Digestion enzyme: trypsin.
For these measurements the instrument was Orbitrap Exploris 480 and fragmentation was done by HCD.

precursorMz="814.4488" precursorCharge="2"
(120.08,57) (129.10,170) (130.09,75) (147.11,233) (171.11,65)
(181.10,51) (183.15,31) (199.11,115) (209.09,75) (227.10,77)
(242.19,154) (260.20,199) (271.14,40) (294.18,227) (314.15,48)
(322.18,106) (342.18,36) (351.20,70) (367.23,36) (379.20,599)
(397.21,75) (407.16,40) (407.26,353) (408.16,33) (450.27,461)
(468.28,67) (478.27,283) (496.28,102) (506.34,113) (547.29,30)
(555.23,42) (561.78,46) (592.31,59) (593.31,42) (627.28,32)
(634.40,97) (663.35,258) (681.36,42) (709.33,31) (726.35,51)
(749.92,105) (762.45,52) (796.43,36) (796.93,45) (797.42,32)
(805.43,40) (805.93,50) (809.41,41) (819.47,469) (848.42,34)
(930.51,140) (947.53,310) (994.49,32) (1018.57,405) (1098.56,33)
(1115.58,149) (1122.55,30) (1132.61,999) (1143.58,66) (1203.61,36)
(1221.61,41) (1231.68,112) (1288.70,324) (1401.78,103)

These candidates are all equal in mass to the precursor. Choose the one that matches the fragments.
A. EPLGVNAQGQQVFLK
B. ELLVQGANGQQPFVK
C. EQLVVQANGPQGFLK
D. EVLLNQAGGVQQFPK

A

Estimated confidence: confident
Annotation:
- 147.11: y1
- 260.20: y2
- 407.26: y3
- 506.34: y4
- 634.40: y5
- 762.45: y6
- 819.47: y7
- 947.53: y8
- 1018.57: y9
- 1132.61: y10
- 1231.68: y11
- 1288.70: y12
- 1401.78: y13
- 749.92: y14^2
- 227.10: b2
- 397.21: b4
- 496.28: b5
- 681.36: b7
- 809.41: b8
- 994.49: b10
- 1122.55: b11
- 1221.61: b12
- 129.10: y1-18
- 130.09: y1-17
- 242.19: y2-18
- 930.51: y8-17
- 1115.58: y10-17
- 209.09: b2-18
- 322.18: b3-18
- 379.20: b4-18
- 478.27: b5-18
- 592.31: b6-18
- 663.35: b7-18
- 848.42: b9-18
- 1203.61: b12-18
- 199.11: a2
- 468.28: a5
- 805.43: p-18^2
- 805.93: p-17^2
- 171.11: internal LG
- 271.14: internal GVN
- 314.15: internal NAQ
- 342.18: internal GVNA
- 367.23: internal PLGV
- 120.08: imm. F